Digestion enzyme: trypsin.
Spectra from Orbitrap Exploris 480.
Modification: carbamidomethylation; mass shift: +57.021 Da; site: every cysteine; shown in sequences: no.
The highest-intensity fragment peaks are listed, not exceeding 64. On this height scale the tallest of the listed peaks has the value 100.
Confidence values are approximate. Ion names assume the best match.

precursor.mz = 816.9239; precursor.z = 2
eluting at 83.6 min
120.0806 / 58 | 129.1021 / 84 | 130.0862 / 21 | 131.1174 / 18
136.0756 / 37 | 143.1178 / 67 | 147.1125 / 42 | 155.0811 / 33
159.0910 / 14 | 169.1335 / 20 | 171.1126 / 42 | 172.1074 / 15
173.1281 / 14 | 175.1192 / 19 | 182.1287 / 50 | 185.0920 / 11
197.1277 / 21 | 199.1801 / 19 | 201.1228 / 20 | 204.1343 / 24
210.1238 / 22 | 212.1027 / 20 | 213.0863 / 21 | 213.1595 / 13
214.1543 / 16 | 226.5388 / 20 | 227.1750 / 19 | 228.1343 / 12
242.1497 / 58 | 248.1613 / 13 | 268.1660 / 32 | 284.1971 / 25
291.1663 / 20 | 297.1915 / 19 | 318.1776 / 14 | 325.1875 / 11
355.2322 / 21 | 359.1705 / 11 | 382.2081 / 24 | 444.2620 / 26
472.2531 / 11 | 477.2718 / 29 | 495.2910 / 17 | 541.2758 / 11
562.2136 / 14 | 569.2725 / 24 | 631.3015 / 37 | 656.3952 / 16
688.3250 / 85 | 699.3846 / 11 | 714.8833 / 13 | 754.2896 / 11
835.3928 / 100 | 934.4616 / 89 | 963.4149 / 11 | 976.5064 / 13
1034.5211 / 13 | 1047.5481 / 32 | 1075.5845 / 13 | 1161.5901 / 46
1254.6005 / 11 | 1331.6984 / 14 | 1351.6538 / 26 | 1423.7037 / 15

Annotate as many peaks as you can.
147.1125,y_1 +K
204.1343,y_2 +G
291.1663,y_3 +S
631.3015,y_6 +PNE
688.3250,y_7 +G
835.3928,y_8 +F
934.4616,y_9 +V
1047.5481,y_10 +I
1161.5901,y_11 +N
1331.6984,y_13 +GL
714.8833,y_14(2+) +P
359.1705,b_4
472.2531,b_5 +L
699.3846,b_7 +NI
129.1021,y_1-H2O
130.0862,y_1-NH3
569.2725,b_6-NH3
444.2620,a_5
212.1027,int(GPG)
268.1660,int(PGL)
325.1875,int(GPGL)
382.2081,int(PGLN)
495.2910,int(PGLNI)
120.0806,F immonium

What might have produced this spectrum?
FGPGLNIVFGPNESGK
Posterior probability: 0.99
Competing matches: -

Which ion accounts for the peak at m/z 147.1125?
Assignment for m/z 147.1125: y_1, i.e. the last residue (K), charge 1+.

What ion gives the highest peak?
Ion y_8 is the peak at m/z 835.3928: the last 8 residues (FGPNESGK), charge 1+.